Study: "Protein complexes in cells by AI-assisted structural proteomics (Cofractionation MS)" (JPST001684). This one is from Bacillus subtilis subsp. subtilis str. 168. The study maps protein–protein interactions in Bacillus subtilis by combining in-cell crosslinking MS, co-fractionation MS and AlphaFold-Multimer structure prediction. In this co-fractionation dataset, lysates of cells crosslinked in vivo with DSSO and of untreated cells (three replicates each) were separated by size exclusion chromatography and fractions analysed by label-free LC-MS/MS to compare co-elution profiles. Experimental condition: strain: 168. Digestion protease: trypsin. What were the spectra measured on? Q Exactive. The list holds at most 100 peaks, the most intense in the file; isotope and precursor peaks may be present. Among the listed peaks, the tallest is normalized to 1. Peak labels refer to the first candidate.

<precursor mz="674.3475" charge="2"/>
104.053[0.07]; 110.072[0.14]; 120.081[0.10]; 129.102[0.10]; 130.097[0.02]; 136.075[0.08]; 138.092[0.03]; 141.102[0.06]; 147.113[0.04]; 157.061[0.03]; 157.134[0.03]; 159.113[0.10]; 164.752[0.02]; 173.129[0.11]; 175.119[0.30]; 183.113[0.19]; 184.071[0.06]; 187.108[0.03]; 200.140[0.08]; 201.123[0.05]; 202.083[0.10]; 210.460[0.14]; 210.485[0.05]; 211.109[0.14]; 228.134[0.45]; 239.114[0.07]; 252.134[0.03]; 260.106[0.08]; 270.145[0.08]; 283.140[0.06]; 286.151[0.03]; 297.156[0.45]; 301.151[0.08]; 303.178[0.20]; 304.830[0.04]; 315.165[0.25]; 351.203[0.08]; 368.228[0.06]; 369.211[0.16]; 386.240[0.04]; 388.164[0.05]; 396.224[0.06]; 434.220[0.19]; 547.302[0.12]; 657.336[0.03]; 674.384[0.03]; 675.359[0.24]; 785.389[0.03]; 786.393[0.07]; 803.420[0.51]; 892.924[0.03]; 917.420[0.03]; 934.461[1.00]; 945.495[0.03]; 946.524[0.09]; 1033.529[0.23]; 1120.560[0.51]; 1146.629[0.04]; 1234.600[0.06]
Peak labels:
imm M 104.053
internal SV-CO 159.113
y1 175.119
internal NS-H2O 184.071
internal SV 187.108
a2 200.140
internal NS 202.083
b2-NH3 211.109
b2 228.134
internal MQ 260.106
internal NSV-H2O 283.140
y2-NH3 286.151
b3-H2O 297.156
internal NSV 301.151
y2 303.178
b3 315.165
internal MQQ 388.164
b4-H2O 396.224
y3 434.220
y4 547.302
y6-NH3 786.393
y6 803.420
y7 934.461
y8 1033.529
y9 1120.560
y10 1234.600
Leading candidate: LNSVMQQLMQR
ID confidence: 99%
Modifications: none; Precursor mass error: +0.4 ppm; Matched intensity: 70%; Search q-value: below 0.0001; Precursor neutral mass: 1346.680 Da